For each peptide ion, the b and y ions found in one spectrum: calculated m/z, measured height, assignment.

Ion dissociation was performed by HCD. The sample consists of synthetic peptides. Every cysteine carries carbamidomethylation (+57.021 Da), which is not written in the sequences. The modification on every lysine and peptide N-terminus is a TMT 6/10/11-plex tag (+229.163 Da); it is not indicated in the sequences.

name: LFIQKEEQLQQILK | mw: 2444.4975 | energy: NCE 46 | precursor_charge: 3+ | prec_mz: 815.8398
ProductMz & intensity & Annotation \\
1474.87 & 10 & b(8) \\
1346.81 & 20 & b(7) \\
1217.77 & 30 & b(6) \\
1099.70 & 10 & y(7) \\
1088.72 & 20 & b(5) \\
971.65 & 30 & y(6) \\
922.54 & 10 & b(11)++ \\
858.51 & 90 & b(10)++ \\
858.03 & 10 & y(10)++ \\
794.48 & 60 & b(9)++ \\
737.94 & 210 & b(8)++ \\
731.47 & 210 & b(4) \\
730.50 & 90 & y(4) \\
673.91 & 210 & b(7)++ \\
609.39 & 140 & b(6)++ \\
603.41 & 300 & b(3) \\
602.44 & 190 & y(3) \\
544.87 & 80 & b(5)++ \\
490.32 & 780 & b(2) \\
489.36 & 530 & y(2) \\
486.33 & 50 & y(6)++ \\
376.28 & 740 & y(1) \\
343.25 & 1000 & b(1) \\
//

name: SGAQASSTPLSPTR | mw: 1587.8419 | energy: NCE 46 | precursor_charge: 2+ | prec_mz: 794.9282
ProductMz & intensity & Annotation \\
1272.65 & 30 & y(13) \\
1216.64 & 20 & b(11) \\
1215.63 & 20 & y(12) \\
1144.60 & 30 & y(11) \\
1129.61 & 20 & b(10) \\
1016.54 & 80 & y(10) \\
945.50 & 60 & y(9) \\
919.47 & 180 & b(8) \\
858.47 & 80 & y(8) \\
818.42 & 280 & b(7) \\
771.44 & 70 & y(7) \\
731.39 & 330 & b(6) \\
670.39 & 340 & y(6) \\
644.36 & 510 & b(5) \\
573.32 & 1000 & b(4) \\
460.25 & 210 & y(4) \\
445.26 & 660 & b(3) \\
374.22 & 550 & b(2) \\
373.22 & 350 & y(3) \\
317.20 & 400 & b(1) \\
276.17 & 50 & y(2) \\
175.12 & 800 & y(1) \\
//

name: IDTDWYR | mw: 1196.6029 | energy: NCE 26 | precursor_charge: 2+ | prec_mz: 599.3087
ProductMz & intensity & Annotation \\
1023.50 & 160 & b(6) \\
860.44 & 230 & b(5) \\
855.36 & 90 & y(6) \\
740.34 & 270 & y(5) \\
674.36 & 1000 & b(4) \\
639.29 & 10 & y(4) \\
559.33 & 20 & b(3) \\
524.26 & 880 & y(3) \\
458.28 & 290 & b(2) \\
343.25 & 60 & b(1) \\
338.18 & 20 & y(2) \\
175.12 & 230 & y(1) \\
//

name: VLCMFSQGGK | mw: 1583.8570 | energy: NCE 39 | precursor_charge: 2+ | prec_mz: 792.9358
ProductMz & intensity & Annotation \\
1256.63 & 324 & y(9) \\
1209.60 & 70 & b(9) \\
1152.57 & 56 & b(8) \\
1143.55 & 253 & y(8) \\
1095.55 & 113 & b(7) \\
983.52 & 197 & y(7) \\
967.49 & 155 & b(6) \\
880.46 & 296 & b(5) \\
852.48 & 394 & y(6) \\
733.39 & 310 & b(4) \\
705.41 & 521 & y(5) \\
618.38 & 183 & y(4) \\
602.35 & 521 & b(3) \\
490.32 & 479 & y(3) \\
442.32 & 479 & b(2) \\
433.30 & 183 & y(2) \\
376.28 & 352 & y(1) \\
329.24 & 1000 & b(1) \\
//

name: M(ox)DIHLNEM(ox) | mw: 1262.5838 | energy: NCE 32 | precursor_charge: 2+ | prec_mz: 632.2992
ProductMz & intensity & Annotation \\
1098.55 & 20 & b(7) \\
969.50 & 100 & b(6) \\
887.39 & 20 & y(7) \\
855.46 & 300 & b(5) \\
772.37 & 110 & y(6) \\
742.38 & 780 & b(4) \\
659.28 & 90 & y(5) \\
605.32 & 590 & b(3) \\
549.78 & 630 & b(7)++ \\
522.22 & 150 & y(4) \\
492.23 & 520 & b(2) \\
485.25 & 750 & b(6)++ \\
428.23 & 810 & b(5)++ \\
409.14 & 290 & y(3) \\
377.21 & 20 & b(1) \\
371.69 & 1000 & b(4)++ \\
295.10 & 140 & y(2) \\
166.05 & 310 & y(1) \\
//

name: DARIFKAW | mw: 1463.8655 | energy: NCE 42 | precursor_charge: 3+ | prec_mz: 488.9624
ProductMz & intensity & Annotation \\
1049.65 & 21 & y(6) \\
893.54 & 144 & y(5) \\
832.49 & 258 & b(5) \\
780.46 & 320 & y(4) \\
685.42 & 21 & b(4) \\
633.39 & 289 & y(3) \\
595.38 & 62 & b(6)++ \\
572.34 & 41 & b(3) \\
560.85 & 1000 & y(7)++ \\
525.33 & 124 & y(6)++ \\
416.75 & 52 & b(5)++ \\
416.23 & 247 & b(2) \\
345.20 & 876 & b(1) \\
343.21 & 10 & b(4)++ \\
286.67 & 237 & b(3)++ \\
276.13 & 103 & y(2) \\
205.10 & 227 & y(1) \\
//

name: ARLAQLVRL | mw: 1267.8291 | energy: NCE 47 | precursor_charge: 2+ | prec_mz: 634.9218
ProductMz & intensity & Annotation \\
882.57 & 204 & b(6) \\
812.54 & 118 & y(7) \\
769.49 & 441 & b(5) \\
699.45 & 419 & y(6) \\
641.43 & 323 & b(4) \\
628.41 & 32 & y(5) \\
569.37 & 118 & b(8)++ \\
491.32 & 215 & b(7)++ \\
457.31 & 204 & b(2) \\
441.79 & 548 & b(6)++ \\
387.27 & 161 & y(3) \\
385.25 & 1000 & b(5)++ \\
321.22 & 183 & b(4)++ \\
301.21 & 269 & b(1) \\
288.20 & 226 & y(2) \\
132.10 & 65 & y(1) \\
//

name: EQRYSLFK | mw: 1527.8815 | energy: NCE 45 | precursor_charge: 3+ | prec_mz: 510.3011
ProductMz & intensity & Annotation \\
1006.55 & 50 & b(6) \\
893.47 & 50 & b(5) \\
886.52 & 200 & y(5) \\
723.46 & 310 & y(4) \\
636.43 & 280 & y(3) \\
585.85 & 170 & y(7)++ \\
523.34 & 1000 & y(2) \\
503.78 & 60 & b(6)++ \\
487.27 & 460 & b(2) \\
447.24 & 120 & b(5)++ \\
403.72 & 50 & b(4)++ \\
376.28 & 920 & y(1) \\
359.21 & 590 & b(1) \\
322.19 & 240 & b(3)++ \\
//

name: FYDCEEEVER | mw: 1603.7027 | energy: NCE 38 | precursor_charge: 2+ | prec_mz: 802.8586
ProductMz & intensity & Annotation \\
1430.60 & 50 & b(9) \\
1301.56 & 20 & b(8) \\
1228.48 & 160 & y(9) \\
1202.49 & 210 & b(7) \\
1073.44 & 230 & b(6) \\
1065.42 & 100 & y(8) \\
950.39 & 530 & y(7) \\
944.40 & 270 & b(5) \\
815.36 & 190 & b(4) \\
790.36 & 50 & y(6) \\
661.32 & 200 & y(5) \\
655.33 & 700 & b(3) \\
540.30 & 170 & b(2) \\
532.27 & 240 & y(4) \\
403.23 & 320 & y(3) \\
377.24 & 450 & b(1) \\
304.16 & 110 & y(2) \\
175.12 & 1000 & y(1) \\
//

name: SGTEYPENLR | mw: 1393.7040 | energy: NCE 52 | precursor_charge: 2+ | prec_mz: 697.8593
ProductMz & intensity & Annotation \\
791.40 & 30 & y(6) \\
767.38 & 110 & b(5) \\
628.34 & 60 & y(5) \\
604.31 & 570 & b(4) \\
475.27 & 310 & b(3) \\
402.25 & 120 & y(3) \\
374.22 & 200 & b(2) \\
317.20 & 220 & b(1) \\
288.20 & 130 & y(2) \\
175.12 & 1000 & y(1) \\
//

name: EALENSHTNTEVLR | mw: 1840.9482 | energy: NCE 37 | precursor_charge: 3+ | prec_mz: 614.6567
ProductMz & intensity & Annotation \\
1299.63 & 40 & y(11) \\
1170.59 & 50 & y(10) \\
1056.54 & 70 & y(9) \\
969.51 & 160 & y(8) \\
873.45 & 550 & b(6) \\
834.43 & 60 & b(13)++ \\
832.45 & 1000 & y(7) \\
786.42 & 530 & b(5) \\
777.88 & 40 & b(12)++ \\
731.40 & 530 & y(6) \\
728.35 & 120 & b(11)++ \\
672.38 & 580 & b(4) \\
663.83 & 40 & b(10)++ \\
617.36 & 180 & y(5) \\
613.30 & 50 & b(9)++ \\
556.28 & 110 & b(8)++ \\
543.33 & 380 & b(3) \\
528.78 & 20 & y(9)++ \\
516.31 & 100 & y(4) \\
505.76 & 100 & b(7)++ \\
485.26 & 100 & y(8)++ \\
430.25 & 300 & b(2) \\
387.27 & 130 & y(3) \\
359.21 & 100 & b(1) \\
288.20 & 50 & y(2) \\
175.12 & 380 & y(1) \\
//

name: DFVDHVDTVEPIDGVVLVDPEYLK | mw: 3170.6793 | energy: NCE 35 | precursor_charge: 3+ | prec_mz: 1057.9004
ProductMz & intensity & Annotation \\
1786.02 & 20 & y(14) \\
1575.88 & 20 & y(12) \\
1460.86 & 30 & y(11) \\
1403.83 & 10 & y(10) \\
1386.67 & 290 & b(10) \\
1304.77 & 110 & y(9) \\
1257.63 & 90 & b(9) \\
1205.70 & 150 & y(8) \\
1158.56 & 60 & b(8) \\
1092.61 & 160 & y(7) \\
1058.09 & 50 & y(17)++ \\
1057.52 & 130 & b(7) \\
993.55 & 260 & y(6) \\
984.00 & 40 & b(16)++ \\
942.49 & 120 & b(6) \\
934.47 & 80 & b(15)++ \\
884.93 & 180 & b(14)++ \\
878.52 & 1000 & y(5) \\
856.42 & 90 & b(13)++ \\
843.42 & 170 & b(5) \\
798.91 & 40 & b(12)++ \\
781.47 & 50 & y(4) \\
742.37 & 130 & b(11)++ \\
706.36 & 330 & b(4) \\
693.84 & 440 & b(10)++ \\
652.42 & 170 & y(3) \\
629.32 & 70 & b(9)++ \\
591.33 & 60 & b(3) \\
579.79 & 210 & b(8)++ \\
529.26 & 280 & b(7)++ \\
492.27 & 30 & b(2) \\
489.36 & 130 & y(2) \\
471.75 & 100 & b(6)++ \\
439.76 & 30 & y(5)++ \\
422.21 & 210 & b(5)++ \\
376.28 & 230 & y(1) \\
345.20 & 30 & b(1) \\
//

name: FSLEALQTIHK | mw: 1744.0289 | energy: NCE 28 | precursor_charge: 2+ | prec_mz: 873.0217
ProductMz & intensity & Annotation \\
1232.71 & 333 & b(9) \\
1168.69 & 222 & y(8) \\
1039.65 & 333 & y(7) \\
1018.58 & 333 & b(7) \\
968.61 & 222 & y(6) \\
890.52 & 444 & b(6) \\
855.52 & 333 & y(5) \\
777.43 & 444 & b(5) \\
727.47 & 222 & y(4) \\
706.40 & 444 & b(4) \\
626.42 & 111 & y(3) \\
577.35 & 222 & b(3) \\
513.33 & 1000 & y(2) \\
377.24 & 222 & b(1) \\
376.28 & 1000 & y(1) \\
//